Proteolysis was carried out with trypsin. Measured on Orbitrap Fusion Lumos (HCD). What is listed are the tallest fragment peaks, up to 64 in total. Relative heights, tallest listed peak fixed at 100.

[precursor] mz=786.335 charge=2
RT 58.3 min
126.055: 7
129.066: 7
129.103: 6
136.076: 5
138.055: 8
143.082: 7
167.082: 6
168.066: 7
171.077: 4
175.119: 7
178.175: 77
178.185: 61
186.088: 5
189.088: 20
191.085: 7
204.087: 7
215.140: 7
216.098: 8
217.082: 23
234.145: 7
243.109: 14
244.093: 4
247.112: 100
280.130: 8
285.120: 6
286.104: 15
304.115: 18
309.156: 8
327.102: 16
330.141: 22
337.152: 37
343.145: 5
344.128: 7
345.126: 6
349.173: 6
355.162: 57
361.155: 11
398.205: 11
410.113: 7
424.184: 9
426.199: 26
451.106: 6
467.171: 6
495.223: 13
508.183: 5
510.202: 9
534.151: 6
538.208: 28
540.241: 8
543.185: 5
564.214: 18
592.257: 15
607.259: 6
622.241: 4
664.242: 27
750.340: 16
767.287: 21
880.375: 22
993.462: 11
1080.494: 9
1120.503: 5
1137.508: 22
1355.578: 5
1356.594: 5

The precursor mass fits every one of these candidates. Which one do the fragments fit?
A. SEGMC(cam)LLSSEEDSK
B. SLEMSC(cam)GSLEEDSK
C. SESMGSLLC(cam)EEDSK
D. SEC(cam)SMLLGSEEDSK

C; SESMGSLLC(cam)EEDSK.

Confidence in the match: 99%
Assignments: 217.082 b2, 1137.508 y10, 880.375 y7, 767.287 y6, 189.088 a2, 304.115 b3, 286.104 b3-H2O, 993.462 y8, 1080.494 y9, 234.145 y2, 607.259 y5, 129.103 y1-H2O, 349.173 y3, 534.151 internal C(cam)EED, 1355.578 y12